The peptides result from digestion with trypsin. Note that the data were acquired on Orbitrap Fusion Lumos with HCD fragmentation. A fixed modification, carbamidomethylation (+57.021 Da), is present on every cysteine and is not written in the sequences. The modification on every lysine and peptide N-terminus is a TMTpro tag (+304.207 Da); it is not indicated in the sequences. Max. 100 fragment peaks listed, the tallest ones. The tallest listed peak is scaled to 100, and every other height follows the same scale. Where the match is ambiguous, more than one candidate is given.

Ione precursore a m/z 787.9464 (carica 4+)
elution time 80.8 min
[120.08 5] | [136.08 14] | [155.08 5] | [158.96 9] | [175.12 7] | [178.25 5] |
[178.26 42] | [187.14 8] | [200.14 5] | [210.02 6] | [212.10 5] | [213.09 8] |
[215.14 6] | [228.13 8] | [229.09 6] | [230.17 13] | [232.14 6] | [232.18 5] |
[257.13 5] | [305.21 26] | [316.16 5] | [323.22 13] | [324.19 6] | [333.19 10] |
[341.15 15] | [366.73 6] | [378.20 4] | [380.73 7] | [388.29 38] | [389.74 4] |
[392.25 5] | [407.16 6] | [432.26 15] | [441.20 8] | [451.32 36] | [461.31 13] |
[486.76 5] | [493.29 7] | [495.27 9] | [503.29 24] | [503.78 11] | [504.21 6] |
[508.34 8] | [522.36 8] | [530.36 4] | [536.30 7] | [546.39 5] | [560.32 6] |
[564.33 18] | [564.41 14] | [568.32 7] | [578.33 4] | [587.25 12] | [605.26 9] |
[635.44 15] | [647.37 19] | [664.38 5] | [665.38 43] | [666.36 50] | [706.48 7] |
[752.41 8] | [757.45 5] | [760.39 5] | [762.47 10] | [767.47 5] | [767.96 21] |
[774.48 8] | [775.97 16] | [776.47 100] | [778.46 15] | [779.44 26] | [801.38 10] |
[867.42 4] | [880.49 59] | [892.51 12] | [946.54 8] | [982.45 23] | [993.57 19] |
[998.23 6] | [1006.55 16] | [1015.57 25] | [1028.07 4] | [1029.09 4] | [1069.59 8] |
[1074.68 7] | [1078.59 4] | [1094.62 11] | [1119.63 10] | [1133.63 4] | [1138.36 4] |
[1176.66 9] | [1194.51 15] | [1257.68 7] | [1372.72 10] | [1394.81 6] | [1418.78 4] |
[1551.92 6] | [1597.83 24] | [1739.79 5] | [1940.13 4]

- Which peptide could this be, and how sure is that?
  STATINNIKPGADYTITLYAVTGR
Confidence: 99%
Alternatives: n/a

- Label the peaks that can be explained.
  immonium Y: 136.08
int. PG: 155.08
y1: 175.12
int. TI-CO: 187.14
int. IN-CO: 200.14
int. TI: 215.14
int. IN: 228.13
int. NN: 229.09
y2: 232.14
cleaved tag: 305.21
y3-NH3: 316.16
y3: 333.19
int. PGAD: 341.15
int. YTI: 378.20
b1: 392.25
int. GADY: 407.16
y4: 432.26
b2: 493.29
y5: 503.29
int. PGADY: 504.21
int. KP: 530.36
int. IK: 546.39
b3: 564.33
int. PGADYT: 605.26
b4-H2O: 647.37
b4: 665.38
y6: 666.36
b9-H2O^2: 767.47
b9-NH3^2: 767.96
int. NNIK: 774.48
b9^2: 776.47
b5: 778.46
y7: 779.44
y8: 880.49
b6: 892.51
b13^2: 946.54
y9: 993.57
b7: 1006.55
y16^2: 1015.57
b14^2: 1028.07
b15-H2O^2: 1069.59
b15^2: 1078.59
y10: 1094.62
b8: 1119.63
b17-H2O^2: 1176.66
y11: 1257.68
y12: 1372.72
b9: 1551.92
y15: 1597.83

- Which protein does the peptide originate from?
  Fibronectin (Fn1, P11276), residues 1591 to 1614.

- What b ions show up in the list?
  b1, b2, b3, b4, b5, b6, b7, b8, b9, b13, b14 and b15.

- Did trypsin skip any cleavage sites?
  No.